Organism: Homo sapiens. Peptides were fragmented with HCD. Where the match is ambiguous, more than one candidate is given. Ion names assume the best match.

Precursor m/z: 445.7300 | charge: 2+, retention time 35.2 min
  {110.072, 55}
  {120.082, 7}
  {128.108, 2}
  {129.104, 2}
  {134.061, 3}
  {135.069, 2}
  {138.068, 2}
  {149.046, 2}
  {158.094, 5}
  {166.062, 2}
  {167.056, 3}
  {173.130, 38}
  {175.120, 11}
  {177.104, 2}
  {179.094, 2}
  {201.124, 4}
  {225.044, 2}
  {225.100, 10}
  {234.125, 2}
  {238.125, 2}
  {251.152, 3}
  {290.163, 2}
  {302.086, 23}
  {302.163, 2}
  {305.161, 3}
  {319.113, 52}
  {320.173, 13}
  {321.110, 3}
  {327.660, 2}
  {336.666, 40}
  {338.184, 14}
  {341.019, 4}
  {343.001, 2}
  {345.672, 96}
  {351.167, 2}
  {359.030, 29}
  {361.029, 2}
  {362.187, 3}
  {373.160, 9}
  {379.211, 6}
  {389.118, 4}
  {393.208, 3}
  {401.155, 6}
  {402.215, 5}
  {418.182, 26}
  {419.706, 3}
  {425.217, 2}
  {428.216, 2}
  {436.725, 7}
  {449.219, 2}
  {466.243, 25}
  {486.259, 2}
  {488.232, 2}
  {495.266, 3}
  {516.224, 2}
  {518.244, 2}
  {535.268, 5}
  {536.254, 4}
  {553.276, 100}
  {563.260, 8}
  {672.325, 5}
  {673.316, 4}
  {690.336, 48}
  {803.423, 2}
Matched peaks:
175.120  y1 +R
379.211  y3 +GF
466.243  y4 +S
553.276  y5 +S
690.336  y6 +H
345.672  y6++
803.423  y7 +I
402.215  y7++
201.124  b2 +SI
338.184  b3 +H
425.217  b4 +S
158.094  y1-NH3
305.161  y2-NH3
362.187  y3-NH3
449.219  y4-NH3
535.268  y5-H2O
536.254  y5-NH3
672.325  y6-H2O
336.666  y6-H2O++
393.208  y7-H2O++
320.173  b3-H2O
173.130  a2
436.725  precursor-H2O++
225.100  internal HS
251.152  internal IH
110.072  imm H
120.082  imm F
Peptide: SIHSSGFR
Match confidence: 99%
Calculated mass: 889.4406 Da; Intensity explained: 70%; Order not fixed by the main ion series: G6-F7